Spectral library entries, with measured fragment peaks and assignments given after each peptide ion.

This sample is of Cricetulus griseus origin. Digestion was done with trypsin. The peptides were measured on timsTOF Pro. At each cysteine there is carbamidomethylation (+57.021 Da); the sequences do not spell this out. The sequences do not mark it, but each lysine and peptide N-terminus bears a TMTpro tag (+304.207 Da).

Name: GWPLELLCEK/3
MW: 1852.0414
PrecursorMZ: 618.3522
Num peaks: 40
102.056 6 E immonium
110.070 10
120.082 9
136.073 7
159.095 20
161.046 4
170.061 3
183.137 13
251.248 72
255.250 94
257.255 96
261.268 100
265.282 88
305.211 5 tag ion
309.167 4
337.237 4
341.131 5
357.334 4
361.234 4
363.239 9
419.269 4
451.319 12 y1
516.308 8
519.323 4
520.319 17 a2
547.306 5
548.314 56 b2
580.360 22 y2
644.360 4
723.460 12
730.458 9 a4
740.392 28 y3
758.451 22 b4
774.464 5
854.476 5
859.489 8
887.492 30 b5
889.499 4
911.523 5
1279.748 4
Chance of being right: 95%